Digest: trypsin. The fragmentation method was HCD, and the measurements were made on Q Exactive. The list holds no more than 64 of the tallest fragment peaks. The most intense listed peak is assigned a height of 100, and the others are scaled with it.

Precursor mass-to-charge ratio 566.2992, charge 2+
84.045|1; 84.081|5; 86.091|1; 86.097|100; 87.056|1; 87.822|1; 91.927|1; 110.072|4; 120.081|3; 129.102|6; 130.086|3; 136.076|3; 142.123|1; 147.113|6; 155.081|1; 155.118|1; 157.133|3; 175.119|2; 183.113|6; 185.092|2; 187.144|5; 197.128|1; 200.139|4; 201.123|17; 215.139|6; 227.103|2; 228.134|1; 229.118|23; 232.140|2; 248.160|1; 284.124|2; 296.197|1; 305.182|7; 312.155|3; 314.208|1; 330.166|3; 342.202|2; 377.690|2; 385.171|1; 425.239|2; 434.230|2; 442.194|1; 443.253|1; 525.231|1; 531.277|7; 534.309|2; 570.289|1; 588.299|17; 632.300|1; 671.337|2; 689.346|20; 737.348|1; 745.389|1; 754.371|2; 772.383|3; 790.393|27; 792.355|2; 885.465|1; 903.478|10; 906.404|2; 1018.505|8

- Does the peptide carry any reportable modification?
  None.

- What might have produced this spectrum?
  LDITTGPEGTK (confident)

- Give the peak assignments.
  y1: 147.113
y2: 248.160
y3: 305.182
y5: 531.277
y6: 588.299
y7: 689.346
y8: 790.393
y9: 903.478
y10: 1018.505
b2: 229.118
b3: 342.202
b4: 443.253
y1-H2O: 129.102
y1-NH3: 130.086
y6-H2O: 570.289
y7-H2O: 671.337
y8-H2O: 772.383
y9-H2O: 885.465
b4-H2O: 425.239
a2: 201.123
a3: 314.208
GP internal: 155.081
IT-CO internal: 187.144
IT-H2O internal: 197.128
IT internal: 215.139
PE internal: 227.103
GPE internal: 284.124
DIT-H2O internal: 312.155
DIT internal: 330.166
TGPE internal: 385.171
imm. E-H2O: 84.045
imm. K-NH3: 84.081
imm. L/I: 86.097

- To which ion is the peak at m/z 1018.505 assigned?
  Peak m/z 1018.505 -> y10: the last 10 residues (DITTGPEGTK), charge 1+.

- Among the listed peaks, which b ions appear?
  b2, b3 and b4.